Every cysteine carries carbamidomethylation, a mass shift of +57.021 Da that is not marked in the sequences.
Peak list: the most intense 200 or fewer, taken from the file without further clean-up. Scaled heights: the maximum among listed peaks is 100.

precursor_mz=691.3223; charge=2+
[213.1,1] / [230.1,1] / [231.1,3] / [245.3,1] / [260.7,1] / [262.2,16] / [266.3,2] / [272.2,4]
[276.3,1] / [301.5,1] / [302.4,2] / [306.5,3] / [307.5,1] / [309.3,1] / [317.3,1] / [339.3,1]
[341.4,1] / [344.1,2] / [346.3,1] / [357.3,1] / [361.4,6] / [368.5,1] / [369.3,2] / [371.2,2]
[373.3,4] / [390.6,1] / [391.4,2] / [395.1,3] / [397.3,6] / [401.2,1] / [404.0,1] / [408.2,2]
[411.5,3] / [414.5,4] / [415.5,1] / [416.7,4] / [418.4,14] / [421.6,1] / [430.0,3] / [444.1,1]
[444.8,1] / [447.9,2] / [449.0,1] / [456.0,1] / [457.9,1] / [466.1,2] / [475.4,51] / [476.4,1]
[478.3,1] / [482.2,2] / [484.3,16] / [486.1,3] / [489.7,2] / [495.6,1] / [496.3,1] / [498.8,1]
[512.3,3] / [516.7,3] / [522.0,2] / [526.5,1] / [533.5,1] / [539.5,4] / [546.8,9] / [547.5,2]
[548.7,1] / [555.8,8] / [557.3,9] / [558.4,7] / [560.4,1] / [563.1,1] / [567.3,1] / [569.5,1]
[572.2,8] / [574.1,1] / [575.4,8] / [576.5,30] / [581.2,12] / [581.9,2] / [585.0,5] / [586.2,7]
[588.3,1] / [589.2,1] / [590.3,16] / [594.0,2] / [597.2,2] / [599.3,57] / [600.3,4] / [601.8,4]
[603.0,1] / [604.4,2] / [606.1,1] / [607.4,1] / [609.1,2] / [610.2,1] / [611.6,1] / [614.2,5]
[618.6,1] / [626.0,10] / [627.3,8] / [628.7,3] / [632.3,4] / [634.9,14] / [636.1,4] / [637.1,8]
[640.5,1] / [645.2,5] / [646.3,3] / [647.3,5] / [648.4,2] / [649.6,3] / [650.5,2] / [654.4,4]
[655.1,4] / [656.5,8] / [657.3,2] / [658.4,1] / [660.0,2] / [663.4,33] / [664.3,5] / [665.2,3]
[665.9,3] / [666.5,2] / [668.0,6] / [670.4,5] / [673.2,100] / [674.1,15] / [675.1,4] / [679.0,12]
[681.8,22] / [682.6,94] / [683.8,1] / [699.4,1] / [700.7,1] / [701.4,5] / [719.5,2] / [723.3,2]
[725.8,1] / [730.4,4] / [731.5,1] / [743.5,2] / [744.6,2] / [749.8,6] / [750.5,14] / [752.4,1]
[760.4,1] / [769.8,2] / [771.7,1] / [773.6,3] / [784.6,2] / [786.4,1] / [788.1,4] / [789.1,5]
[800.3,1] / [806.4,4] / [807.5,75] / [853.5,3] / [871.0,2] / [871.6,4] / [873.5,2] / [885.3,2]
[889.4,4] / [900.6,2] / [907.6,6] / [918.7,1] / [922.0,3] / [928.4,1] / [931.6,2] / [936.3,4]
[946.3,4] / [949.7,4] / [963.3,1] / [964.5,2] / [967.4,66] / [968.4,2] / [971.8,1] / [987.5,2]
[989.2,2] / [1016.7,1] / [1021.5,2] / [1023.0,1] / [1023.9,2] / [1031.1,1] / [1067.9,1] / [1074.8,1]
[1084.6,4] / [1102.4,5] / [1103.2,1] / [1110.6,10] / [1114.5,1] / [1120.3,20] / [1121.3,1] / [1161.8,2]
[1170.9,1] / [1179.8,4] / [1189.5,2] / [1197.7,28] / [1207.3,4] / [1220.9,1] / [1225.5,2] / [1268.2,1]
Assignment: IASE[Methyl]CGSSTGGVSR
Confidence: probable
Alternative assignments: none close
Calculated monoisotopic mass: 1380.6303 Da
Precursor mass error: -0.2 ppm
Backbone bonds with an ion: 12 of 13
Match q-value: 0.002
Precursor neutral mass: 1380.630 Da
Order taken from the database: S13-R14
What each peak is: 262.2 is y2 +SR | 361.4 is y3 +V | 418.4 is y4 +G | 475.4 is y5 +G | 576.5 is y6 +T | 663.4 is y7 +S | 750.5 is y8 +S | 807.5 is y9 +G | 967.4 is y10 +C | 484.3 is y10²⁺ | 1110.6 is y11 +E[Methyl] | 555.8 is y11²⁺ | 1197.7 is y12 +S | 599.3 is y12²⁺ | 634.9 is y13²⁺ +A | 272.2 is b3 +IAS | 575.4 is b5 +E[Methyl]C | 632.3 is b6 +G | 806.4 is b8 +SS | 907.6 is b9 +T | 964.5 is b10 +G | 546.8 is y11-H2O²⁺ | 590.3 is y12-H2O²⁺ | 626.0 is y13-H2O²⁺ | 397.3 is b4-H2O | 557.3 is b5-H2O | 614.2 is b6-H2O | 701.4 is b7-H2O | 889.4 is b9-H2O | 604.4 is a6 | 682.6 is prec-H2O²⁺ | 476.4 is y5 iso1 | 664.3 is y7 iso1 | 968.4 is y10 iso1

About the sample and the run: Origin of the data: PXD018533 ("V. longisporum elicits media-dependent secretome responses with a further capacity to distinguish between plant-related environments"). Sampled organism(s): Verticillium longisporum. Sample conditions: strain: Vl43; material: culture supernatant (exoproteome); medium: simulated xylem medium; time: 4 days in test medium after 4 days pre-culture. Protein digestion was performed with trypsin. Run on LTQ Orbitrap Velos, fragmented with CID. Fragment tolerance: 0.5 m/z.